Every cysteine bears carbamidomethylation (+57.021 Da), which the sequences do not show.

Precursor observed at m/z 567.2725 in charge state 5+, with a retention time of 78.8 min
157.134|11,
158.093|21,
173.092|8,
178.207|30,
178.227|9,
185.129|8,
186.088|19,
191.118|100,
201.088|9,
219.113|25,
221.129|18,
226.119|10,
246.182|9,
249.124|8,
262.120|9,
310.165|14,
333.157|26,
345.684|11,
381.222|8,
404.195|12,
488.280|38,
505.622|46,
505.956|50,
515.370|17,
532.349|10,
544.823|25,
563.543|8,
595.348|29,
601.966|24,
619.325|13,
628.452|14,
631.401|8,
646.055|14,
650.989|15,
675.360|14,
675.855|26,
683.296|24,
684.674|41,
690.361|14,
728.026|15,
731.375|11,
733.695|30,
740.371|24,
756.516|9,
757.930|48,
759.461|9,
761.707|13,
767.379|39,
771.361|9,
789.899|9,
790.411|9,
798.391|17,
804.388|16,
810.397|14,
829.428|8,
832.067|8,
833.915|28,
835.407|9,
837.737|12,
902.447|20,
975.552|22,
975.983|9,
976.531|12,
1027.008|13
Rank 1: AFNAETFTFHADMCTLSEKEKQVK (prob. 99%)
Mods: only the fixed ones; Formula: C124H190N32O40S2; Error: +0.1 ppm; Cleavages seen: 15 of 23; Order not shown by the fragments: A1-F2, D12-M13, S17-Q22, V23-K24
Ions assigned:
m/z 158.093: NA-CO internal
m/z 173.092: AE-CO internal
m/z 186.088: NA internal
m/z 191.118: a(2)
m/z 201.088: AE internal
m/z 219.113: b(2)
m/z 221.129: TF-CO internal
m/z 246.182: y(2)
m/z 249.124: TF internal
m/z 262.120: FN internal
m/z 333.157: b(3)
m/z 404.195: b(4)
m/z 488.280: y(8)++
m/z 544.823: y(9)++
m/z 595.348: y(10)++
m/z 601.966: y(15)+++
m/z 650.989: y(16)+++
m/z 675.360: y(11)++
m/z 684.674: y(17)+++
m/z 733.695: y(18)+++
m/z 767.379: y(19)+++
m/z 798.391: y(13)++
m/z 810.397: y(20)+++
m/z 833.915: y(14)++
m/z 902.447: y(15)++
m/z 975.552: y(8)
m/z 975.983: y(16)++

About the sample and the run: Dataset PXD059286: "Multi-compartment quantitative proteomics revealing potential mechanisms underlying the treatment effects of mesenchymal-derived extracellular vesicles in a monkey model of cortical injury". The sample analysed here came from Macaca mulatta. Conditions of this sample: material: depleted plasma; health: cortical injury of primary motor cortex; time: 14 days after injury (before second infusion). Digest: trypsin. Data were collected with HCD fragmentation on Orbitrap Fusion Lumos.